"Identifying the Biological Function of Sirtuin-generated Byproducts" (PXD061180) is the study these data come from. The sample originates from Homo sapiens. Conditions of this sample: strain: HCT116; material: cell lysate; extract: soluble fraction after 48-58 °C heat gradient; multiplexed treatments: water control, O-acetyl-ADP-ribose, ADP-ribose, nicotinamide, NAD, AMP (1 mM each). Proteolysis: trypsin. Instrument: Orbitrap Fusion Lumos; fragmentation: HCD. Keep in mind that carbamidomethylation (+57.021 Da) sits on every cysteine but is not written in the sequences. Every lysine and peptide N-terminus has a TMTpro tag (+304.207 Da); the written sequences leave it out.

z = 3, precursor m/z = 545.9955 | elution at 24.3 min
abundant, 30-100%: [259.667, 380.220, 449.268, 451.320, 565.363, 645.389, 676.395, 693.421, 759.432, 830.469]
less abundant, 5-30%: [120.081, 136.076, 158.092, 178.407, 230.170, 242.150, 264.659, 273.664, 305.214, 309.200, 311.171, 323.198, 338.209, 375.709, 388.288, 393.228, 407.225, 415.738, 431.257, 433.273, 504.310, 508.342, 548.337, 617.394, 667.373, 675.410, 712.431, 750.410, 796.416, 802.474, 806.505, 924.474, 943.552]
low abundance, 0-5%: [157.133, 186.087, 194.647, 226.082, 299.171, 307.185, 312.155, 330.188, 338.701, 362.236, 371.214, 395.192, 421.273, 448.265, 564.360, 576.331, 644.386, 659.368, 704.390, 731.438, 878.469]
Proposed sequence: GSPVNALQNK
Match probability: 0.99
Mods: only the fixed ones; Molecular formula: C59[13C]14H124N16[15N]4O21; Precursor error: +2.8 ppm; Explained intensity: 59%; Cleavages seen: 8 of 9; Protein match: THO complex subunit 2 (THOC2, Q8NI27); Taxon: Homo sapiens; Measured neutral mass: 1634.965 Da; Order not shown by the fragments: P3-V4
Ions assigned:
| m/z | ion |
|---|---|
| 158.092 | internal NA-CO |
| 186.087 | internal NA |
| 242.150 | internal LQ |
| 299.171 | internal NAL |
| 305.214 | cleaved tag |
| 311.171 | internal PVN |
| 338.701 | y3-NH3^2+ |
| 362.236 | b1 |
| 421.273 | a2 |
| 431.257 | b2-H2O |
| 449.268 | b2 |
| 451.320 | y1 |
| 548.337 | y2-NH3 |
| 565.363 | y2 |
| 617.394 | a4 |
| 645.389 | b4 |
| 675.410 | y3-H2O |
| 676.395 | y3-NH3 |
| 693.421 | y3 |
| 731.438 | a5 |
| 759.432 | b5 |
| 802.474 | a6 |
| 806.505 | y4 |
| 830.469 | b6 |
| 943.552 | b7 |